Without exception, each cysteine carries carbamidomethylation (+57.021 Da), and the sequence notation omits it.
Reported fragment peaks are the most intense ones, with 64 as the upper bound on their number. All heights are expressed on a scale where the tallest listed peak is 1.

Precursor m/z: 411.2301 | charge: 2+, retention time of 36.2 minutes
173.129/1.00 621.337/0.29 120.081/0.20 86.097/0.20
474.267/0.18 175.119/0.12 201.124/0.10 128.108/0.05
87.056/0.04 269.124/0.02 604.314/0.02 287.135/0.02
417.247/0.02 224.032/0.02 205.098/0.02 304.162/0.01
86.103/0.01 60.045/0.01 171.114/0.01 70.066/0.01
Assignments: 175.119 -> y1; 304.162 -> y2; 417.247 -> y3; 474.267 -> y4; 621.337 -> y5; 201.124 -> b2; 287.135 -> y2-NH3; 604.314 -> y5-NH3; 60.045 -> a1; 173.129 -> a2; 171.114 -> internal-GL; 205.098 -> internal-FG; 86.097 -> immonium L/I; 120.081 -> immonium F
Proposed peptide: SIFGLER (confident)
PTMs: none; Error: +1.6 ppm; Explained intensity: 94%; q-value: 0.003; Source protein: Cyclic di-AMP receptor B (darB, O31698); Species: Bacillus subtilis; Peptide ends: one end was not made by the enzyme; Order not fixed by the main ion series: S1-I2

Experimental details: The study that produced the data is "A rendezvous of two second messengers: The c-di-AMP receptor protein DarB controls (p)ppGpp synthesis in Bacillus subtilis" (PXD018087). The biological source of the sample is Bacillus subtilis subsp. subtilis str. 168. Recorded for this sample: strain: 168; material: affinity pull-down eluate; extract: SDS-PAGE gel band, in-gel trypsin digest. Protease used: trypsin. Method used for fragmentation: HCD.